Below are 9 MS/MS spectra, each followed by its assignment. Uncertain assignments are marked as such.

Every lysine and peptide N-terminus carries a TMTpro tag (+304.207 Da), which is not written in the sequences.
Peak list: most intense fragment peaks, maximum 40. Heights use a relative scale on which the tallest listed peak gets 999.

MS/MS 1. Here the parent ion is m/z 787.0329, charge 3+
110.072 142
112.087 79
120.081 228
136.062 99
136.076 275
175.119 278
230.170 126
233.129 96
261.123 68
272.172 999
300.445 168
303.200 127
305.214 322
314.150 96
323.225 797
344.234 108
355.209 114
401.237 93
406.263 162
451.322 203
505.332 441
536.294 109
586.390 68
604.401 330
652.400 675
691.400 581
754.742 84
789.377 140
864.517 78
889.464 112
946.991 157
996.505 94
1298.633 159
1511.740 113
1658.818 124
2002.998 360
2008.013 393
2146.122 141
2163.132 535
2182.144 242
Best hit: TVFPFSYQES(ph)PPRS(ph)PR
Estimated probability: 0.80
Alternatives: TVFPFS(ph)YQESPPRS(ph)PR, probability 0.05
Peak annotations (best match):
| m/z | ion |
|---|---|
| 112.087 | Imm-R-NH3 |
| 120.081 | Imm-F |
| 136.076 | Imm-Y |
| 175.119 | y1 |
| 272.172 | y2 |
| 305.214 | whole tag |
| 406.263 | b1 |
| 505.332 | b2 |
| 652.400 | b3 |
| 691.400 | y6-H3PO4 |
| 789.377 | y6 |

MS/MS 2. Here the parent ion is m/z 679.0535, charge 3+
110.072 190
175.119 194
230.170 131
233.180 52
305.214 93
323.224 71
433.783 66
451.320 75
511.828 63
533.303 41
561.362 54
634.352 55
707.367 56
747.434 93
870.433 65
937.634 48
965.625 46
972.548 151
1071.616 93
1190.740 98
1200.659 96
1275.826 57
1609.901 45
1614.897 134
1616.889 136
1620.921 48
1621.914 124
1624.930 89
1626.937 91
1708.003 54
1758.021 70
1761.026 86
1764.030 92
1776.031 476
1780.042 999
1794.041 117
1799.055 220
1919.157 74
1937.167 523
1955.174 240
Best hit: KEVGVS(ph)ITGTTVR
Estimated probability: 0.99
Alternatives: none found
Modified residues: phosphorylation on S6 | Share of listed intensity explained: 22%
Peak annotations:
| m/z | ion |
|---|---|
| 175.119 | y1 |
| 305.214 | whole tag |
| 433.783 | b2^2+ |
| 511.828 | b4^2+ |
| 533.303 | y5 |
| 561.362 | b5^2+ |
| 634.352 | y6 |
| 747.434 | y7 |
| 937.634 | a3 |
| 965.625 | b3 |
| 972.548 | y10-H3PO4 |
| 1071.616 | y11-H3PO4 |
| 1190.740 | b6-H3PO4 |
| 1200.659 | y12-H3PO4 |

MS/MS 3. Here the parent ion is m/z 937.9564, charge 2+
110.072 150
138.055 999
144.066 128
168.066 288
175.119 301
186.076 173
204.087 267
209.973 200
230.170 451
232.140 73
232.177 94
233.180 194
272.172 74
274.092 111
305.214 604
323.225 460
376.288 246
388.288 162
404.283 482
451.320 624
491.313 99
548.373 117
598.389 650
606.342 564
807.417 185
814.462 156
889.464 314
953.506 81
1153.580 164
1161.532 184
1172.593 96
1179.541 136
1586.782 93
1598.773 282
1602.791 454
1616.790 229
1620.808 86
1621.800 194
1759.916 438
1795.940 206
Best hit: VSDGGSSS(ph)TDFK
Estimated probability: 0.65
Alternatives: VSDGGSS(ph)STDFK, probability 0.30
Peak annotations (best match):
| m/z | ion |
|---|---|
| 305.214 | whole tag |
| 376.288 | a1 |
| 404.283 | b1 |
| 451.320 | y1 |
| 491.313 | b2 |
| 598.389 | y2 |
| 606.342 | b3 |
| 807.417 | b6 |
| 814.462 | y4 |
| 1179.541 | b10-H3PO4 |

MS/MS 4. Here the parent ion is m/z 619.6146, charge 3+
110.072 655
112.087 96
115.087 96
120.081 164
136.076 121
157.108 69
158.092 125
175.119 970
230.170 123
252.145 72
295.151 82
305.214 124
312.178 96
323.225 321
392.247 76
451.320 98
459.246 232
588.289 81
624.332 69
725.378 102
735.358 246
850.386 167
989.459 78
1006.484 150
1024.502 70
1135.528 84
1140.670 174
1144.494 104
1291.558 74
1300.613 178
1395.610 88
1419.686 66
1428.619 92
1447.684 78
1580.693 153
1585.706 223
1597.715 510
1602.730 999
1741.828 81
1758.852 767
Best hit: SYS(ph)ERDFEFHR
Estimated probability: 0.95
Alternatives: none found
Modified residues: phosphorylation on S3 | Share of listed intensity explained: 48%
Peak annotations:
| m/z | ion |
|---|---|
| 110.072 | Imm-H |
| 112.087 | Imm-R-NH3 |
| 120.081 | Imm-F |
| 136.076 | Imm-Y |
| 157.108 | y1-H2O |
| 158.092 | y1-NH3 |
| 175.119 | y1 |
| 295.151 | y2-NH3 |
| 305.214 | whole tag |
| 312.178 | y2 |
| 392.247 | b1 |
| 459.246 | y3 |
| 588.289 | y4 |
| 624.332 | b3-H3PO4 |
| 735.358 | y5 |
| 850.386 | y6 |
| 1006.484 | y7 |
| 1024.502 | b6-H3PO4 |
| 1135.528 | y8 |
| 1300.613 | b8-H3PO4 |
| 1447.684 | b9-H3PO4 |

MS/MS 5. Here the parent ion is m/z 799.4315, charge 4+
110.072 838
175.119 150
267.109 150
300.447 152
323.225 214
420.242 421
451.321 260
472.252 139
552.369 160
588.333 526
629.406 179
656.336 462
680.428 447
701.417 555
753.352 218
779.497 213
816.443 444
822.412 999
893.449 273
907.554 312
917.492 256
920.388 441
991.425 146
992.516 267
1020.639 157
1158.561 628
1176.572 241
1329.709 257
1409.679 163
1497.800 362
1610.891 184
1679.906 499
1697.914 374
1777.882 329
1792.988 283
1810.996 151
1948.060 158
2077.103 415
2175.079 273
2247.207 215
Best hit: SVRPTDSNVS(ph)PAISIHEIGAVGATK
Estimated probability: 0.35
Alternatives: S(ph)VRPTDSNVSPAISIHEIGAVGATK, probability 0.30; SVRPTDS(ph)NVSPAISIHEIGAVGATK, probability 0.20; SVRPT(ph)DSNVSPAISIHEIGAVGATK, probability 0.10
Peak annotations (best match):
| m/z | ion |
|---|---|
| 110.072 | Imm-H |
| 267.109 | internal HE |
| 451.321 | y1 |
| 552.369 | y2 |
| 629.406 | b3-H2O |
| 680.428 | y4 |
| 779.497 | y5 |
| 907.554 | y7 |
| 1020.639 | y8 |
| 1329.709 | b10-H3PO4 |
| 1409.679 | b10-H2O |
| 1497.800 | b12-H3PO4 |
| 1610.891 | b13-H3PO4 |
| 1697.914 | b14-H3PO4 |
| 1777.882 | b14-H2O |
| 1810.996 | b15-H3PO4 |
| 1948.060 | b16-H3PO4 |
| 2077.103 | b17-H3PO4 |
| 2175.079 | b17 |
| 2247.207 | b19-H3PO4 |

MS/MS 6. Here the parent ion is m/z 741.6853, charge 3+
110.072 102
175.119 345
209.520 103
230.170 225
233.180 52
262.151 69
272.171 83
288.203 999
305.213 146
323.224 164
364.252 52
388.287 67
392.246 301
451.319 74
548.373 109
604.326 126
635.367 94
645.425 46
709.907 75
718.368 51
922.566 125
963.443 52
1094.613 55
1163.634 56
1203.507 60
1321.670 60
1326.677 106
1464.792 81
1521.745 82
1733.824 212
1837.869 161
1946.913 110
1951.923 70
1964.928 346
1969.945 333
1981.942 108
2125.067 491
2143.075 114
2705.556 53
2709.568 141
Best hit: SPDNEDS(ph)GDSKDIR
Estimated probability: 0.99
Alternatives: none found
Modified residues: phosphorylation on S7 | Share of listed intensity explained: 47%
Peak annotations:
| m/z | ion |
|---|---|
| 175.119 | y1 |
| 288.203 | y2 |
| 305.213 | whole tag |
| 364.252 | a1 |
| 392.246 | b1 |
| 604.326 | b3 |
| 635.367 | internal DSK |
| 718.368 | b4 |
| 922.566 | y5 |
| 1094.613 | y7 |
| 1163.634 | y8-H3PO4 |
| 1203.507 | b9-H3PO4 |
| 1521.745 | y11-H3PO4 |
| 1733.824 | y13-H3PO4 |
| 1837.869 | b12-H3PO4 |

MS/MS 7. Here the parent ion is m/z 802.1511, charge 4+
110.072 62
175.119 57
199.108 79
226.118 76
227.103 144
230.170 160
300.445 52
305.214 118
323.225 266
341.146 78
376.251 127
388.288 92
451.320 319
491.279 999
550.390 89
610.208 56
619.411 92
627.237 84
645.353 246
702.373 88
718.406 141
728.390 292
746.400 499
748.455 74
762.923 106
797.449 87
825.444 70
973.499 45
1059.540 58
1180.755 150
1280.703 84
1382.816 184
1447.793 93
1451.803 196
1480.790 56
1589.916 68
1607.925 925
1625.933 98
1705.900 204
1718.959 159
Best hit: ADPGTPENGNDQPQSDKES(ph)VK
Estimated probability: 0.99
Alternatives: none found
Modified residues: phosphorylation on S19 | Share of listed intensity explained: 73%
Peak annotations:
| m/z | ion |
|---|---|
| 199.108 | internal TP |
| 226.118 | internal QP |
| 227.103 | internal PE |
| 305.214 | whole tag |
| 341.146 | internal PEN |
| 376.251 | b1 |
| 451.320 | y1 |
| 491.279 | b2 |
| 550.390 | y2 |
| 619.411 | y3-H3PO4 |
| 627.237 | internal PENGND |
| 645.353 | b4 |
| 718.406 | a5 |
| 728.390 | b5-H2O |
| 746.400 | b5 |
| 748.455 | y4-H3PO4 |
| 825.444 | b6-H2O |
| 1180.755 | y5-H3PO4 |
| 1382.816 | y7-H3PO4 |
| 1480.790 | y7 |
| 1607.925 | y9-H3PO4 |
| 1705.900 | y9 |

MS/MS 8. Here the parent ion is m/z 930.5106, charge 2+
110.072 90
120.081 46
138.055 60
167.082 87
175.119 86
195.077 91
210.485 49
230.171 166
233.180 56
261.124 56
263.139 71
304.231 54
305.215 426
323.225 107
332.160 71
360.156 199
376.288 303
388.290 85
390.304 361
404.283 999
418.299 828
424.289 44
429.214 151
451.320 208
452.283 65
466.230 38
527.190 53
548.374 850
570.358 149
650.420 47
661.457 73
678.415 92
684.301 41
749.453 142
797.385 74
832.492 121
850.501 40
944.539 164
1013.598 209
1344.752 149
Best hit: IPYAPS(ph)GEIPK
Estimated probability: 0.99
Alternatives: none found
Modified residues: phosphorylation on S6 | Share of listed intensity explained: 52%
Peak annotations:
| m/z | ion |
|---|---|
| 261.124 | internal PY |
| 305.215 | whole tag |
| 332.160 | internal PYA |
| 390.304 | a1 |
| 418.299 | b1 |
| 429.214 | internal PYAP |
| 451.320 | y1 |
| 548.374 | y2 |
| 650.420 | a3 |
| 661.457 | y3 |
| 678.415 | b3 |
| 749.453 | b4 |
| 1013.598 | y7-H3PO4 |
| 1344.752 | y10-H3PO4 |

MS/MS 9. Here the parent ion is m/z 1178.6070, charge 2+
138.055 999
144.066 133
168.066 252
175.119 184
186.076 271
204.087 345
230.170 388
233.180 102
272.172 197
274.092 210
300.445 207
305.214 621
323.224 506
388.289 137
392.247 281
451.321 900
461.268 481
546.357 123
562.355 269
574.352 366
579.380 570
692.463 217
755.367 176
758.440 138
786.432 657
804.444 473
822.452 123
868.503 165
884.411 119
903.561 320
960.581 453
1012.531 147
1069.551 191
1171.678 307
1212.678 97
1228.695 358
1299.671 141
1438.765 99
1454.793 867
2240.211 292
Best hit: SS(ph)ITEPEGPNGPNIQK
Estimated probability: 0.95
Alternatives: none found
Modified residues: phosphorylation on S2 | Share of listed intensity explained: 53%
Peak annotations:
| m/z | ion |
|---|---|
| 305.214 | whole tag |
| 392.247 | b1 |
| 451.321 | y1 |
| 461.268 | b2-H3PO4 |
| 562.355 | y2-NH3 |
| 574.352 | b3-H3PO4 |
| 579.380 | y2 |
| 692.463 | y3 |
| 755.367 | b4-H2O |
| 804.444 | b5-H3PO4 |
| 884.411 | b5-H2O |
| 903.561 | y5 |
| 960.581 | y6 |
| 1171.678 | y8 |
| 1228.695 | y9 |
| 1454.793 | y11 |

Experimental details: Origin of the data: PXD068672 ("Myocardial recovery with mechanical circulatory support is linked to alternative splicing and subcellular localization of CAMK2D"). Sample species: Homo sapiens. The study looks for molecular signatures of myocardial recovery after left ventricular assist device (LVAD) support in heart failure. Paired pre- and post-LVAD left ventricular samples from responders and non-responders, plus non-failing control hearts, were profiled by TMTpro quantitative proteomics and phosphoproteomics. SP3 digestion with Lys-C/trypsin, serial TiO2 then Fe-NTA phosphopeptide enrichment, TMTpro labelling, high-pH reversed-phase fractionation into 12 fractions, nanoLC C18 on Q Exactive HF-X, MS2 by HCD. The peptides result from digestion with trypsin. Note that the instrument was Q Exactive HF-X. Multiply charged fragments may be listed at their singly charged m/z, since the data were charge-deconvoluted.